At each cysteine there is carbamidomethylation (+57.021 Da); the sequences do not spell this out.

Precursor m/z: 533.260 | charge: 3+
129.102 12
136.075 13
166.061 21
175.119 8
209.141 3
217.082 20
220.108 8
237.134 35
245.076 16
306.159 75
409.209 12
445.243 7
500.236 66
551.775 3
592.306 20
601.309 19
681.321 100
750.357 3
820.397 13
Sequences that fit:
- VHCVGIDREGNWR	fairly confident
Mods: only the fixed ones
Calculated mass: 1596.7579 Da
Explained intensity: 58%
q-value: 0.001
Protein: D-alanine--D-alanine ligase A (ddlA, Q88EV6)
Protein's organism: Pseudomonas putida
Measured neutral mass: 1596.758 Da
Order not shown by the fragments: G5-D7, R8-W12
Ions assigned: 175.119 is y1, 209.141 is a2, 237.134 is b2, 409.209 is y6^2, 500.236 is y12^3, 551.775 is y9^2, 592.306 is y10-H2O^2, 601.309 is y10^2, 681.321 is y11^2

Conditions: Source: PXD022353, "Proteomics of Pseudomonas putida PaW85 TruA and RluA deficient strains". In terms of species, the sample is from Pseudomonas putida KT2440. Sample details: strain: PaW85 (KT2440 isogenic); material: whole cells; genotype: truA deletion; medium: M9 glucose + casamino acids; time: mid-log phase. For digestion, trypsin was used. The experiment used LTQ Orbitrap XL as its mass spectrometer.